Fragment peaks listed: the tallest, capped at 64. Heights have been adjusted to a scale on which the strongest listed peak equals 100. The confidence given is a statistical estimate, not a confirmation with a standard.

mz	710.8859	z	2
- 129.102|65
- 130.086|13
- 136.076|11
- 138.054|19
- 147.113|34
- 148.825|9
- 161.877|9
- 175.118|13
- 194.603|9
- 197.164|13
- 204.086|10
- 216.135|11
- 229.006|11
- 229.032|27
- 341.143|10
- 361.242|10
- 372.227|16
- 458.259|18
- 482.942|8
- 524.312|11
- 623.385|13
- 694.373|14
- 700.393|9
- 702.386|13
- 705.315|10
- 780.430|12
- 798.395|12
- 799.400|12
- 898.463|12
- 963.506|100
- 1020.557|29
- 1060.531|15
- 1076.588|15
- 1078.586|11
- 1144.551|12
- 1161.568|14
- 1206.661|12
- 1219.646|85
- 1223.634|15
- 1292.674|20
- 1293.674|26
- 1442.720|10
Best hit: KSELPQDVYTIK [99%]
Modifications: none
Chemical formula: C64H105N15O21
Precursor error: -2.6 ppm
Intensity explained: 53%
Backbone bonds with an ion: 9 of 11
Protein: Serine/threonine-protein phosphatase 2A 56 kDa regulatory subunit delta isoform (PPP2R5D, Q14738)
Organism: Homo sapiens
Neutral mass: 1419.757 Da
Annotation: y1-H2O 129.10 | y1-NH3 130.09 | immonium Y 136.08 | y1 147.11 | b2 216.14 | internal PQD 341.14 | y3 361.24 | b4 458.26 | y4 524.31 | y5 623.39 | prec-NH3++ 702.39 | b7 798.40 | y8 963.51 | b9 1060.53 | y9 1076.59 | b10-NH3 1144.55 | b10 1161.57 | y11 1292.67 | y11 13C 1293.67

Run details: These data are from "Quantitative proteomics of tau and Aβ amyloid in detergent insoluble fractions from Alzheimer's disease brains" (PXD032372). The origin of the sample is Homo sapiens. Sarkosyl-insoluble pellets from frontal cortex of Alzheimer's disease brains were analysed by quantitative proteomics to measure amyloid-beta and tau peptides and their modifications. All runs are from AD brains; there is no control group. Recorded for this sample: material: frontal cortex; clinical group: Alzheimer's disease. The enzyme used for digestion was trypsin. Mass spectrometer Orbitrap Eclipse, fragmentation HCD.